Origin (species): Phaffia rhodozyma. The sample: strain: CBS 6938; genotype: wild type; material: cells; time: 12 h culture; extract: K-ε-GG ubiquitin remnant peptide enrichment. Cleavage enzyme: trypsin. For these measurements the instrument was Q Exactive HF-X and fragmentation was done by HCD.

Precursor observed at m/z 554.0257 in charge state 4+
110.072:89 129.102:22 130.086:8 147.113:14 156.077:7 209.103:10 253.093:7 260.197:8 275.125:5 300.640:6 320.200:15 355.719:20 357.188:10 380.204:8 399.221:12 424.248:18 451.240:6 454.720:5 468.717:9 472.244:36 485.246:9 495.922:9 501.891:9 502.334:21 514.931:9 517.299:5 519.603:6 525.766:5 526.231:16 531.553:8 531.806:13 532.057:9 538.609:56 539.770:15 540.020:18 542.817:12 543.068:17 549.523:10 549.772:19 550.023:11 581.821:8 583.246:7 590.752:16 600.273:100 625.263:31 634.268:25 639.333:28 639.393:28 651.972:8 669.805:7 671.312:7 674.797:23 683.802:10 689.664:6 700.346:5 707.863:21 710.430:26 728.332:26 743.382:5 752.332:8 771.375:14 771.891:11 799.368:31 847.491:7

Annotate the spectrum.
| m/z | ion |
|---|---|
| 147.113 | y1 +K |
| 260.197 | y2 +L |
| 502.334 | y3 +K(gg) |
| 639.393 | y4 +H |
| 320.200 | y4²⁺ |
| 710.430 | y5 +A |
| 355.719 | y5²⁺ |
| 847.491 | y6 +H |
| 424.248 | y6²⁺ |
| 517.299 | y8²⁺ +SV |
| 581.821 | y9²⁺ +E |
| 639.333 | y10²⁺ +D |
| 707.863 | y11²⁺ +H |
| 472.244 | y11³⁺ |
| 743.382 | y12²⁺ +A |
| 495.922 | y12³⁺ |
| 771.891 | y13²⁺ +G |
| 514.931 | y13³⁺ |
| 538.609 | y14³⁺ +A |
| 357.188 | b3 +RAE |
| 485.246 | b4 +Q |
| 600.273 | b5 +D |
| 300.640 | b5²⁺ |
| 671.312 | b6 +A |
| 728.332 | b7 +G |
| 799.368 | b8 +A |
| 468.717 | b9²⁺ +H |
| 526.231 | b10²⁺ +D |
| 590.752 | b11²⁺ +E |
| 634.268 | b12²⁺ +S |
| 683.802 | b13²⁺ +V |
| 752.332 | b14²⁺ +H |
| 501.891 | b14³⁺ |
| 651.972 | b17³⁺ +AHK(gg) |
| 689.664 | b18³⁺ +L |
| 129.102 | y1-H2O |
| 130.086 | y1-NH3 |
| 583.246 | b5-NH3 |
| 625.263 | b12-H2O²⁺ |
| 674.797 | b13-H2O²⁺ |
| 771.375 | a8 |
| 549.523 | p-H2O⁴⁺ |
| 549.772 | p-NH3⁴⁺ |
| 209.103 | int. AH |
| 253.093 | int. HD |
| 380.204 | int. HK(gg) |
| 451.240 | int. AHK(gg) |
| 110.072 | imm H |
| 550.023 | p-NH3⁴⁺ isotope |

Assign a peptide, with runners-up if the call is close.
#1 RAEQDAGAHDESVHAHK(gg)LK	0.99

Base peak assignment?
Peak m/z 600.273 -> b5: the first 5 residues (RAEQD), charge 1+.

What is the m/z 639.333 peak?
For m/z 639.333, the assignment is y10²⁺: the last 10 residues (DESVHAHKLK), charge 2+.

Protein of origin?
Hexose transport-related protein (A0A0F7SE42), residues 482 to 500.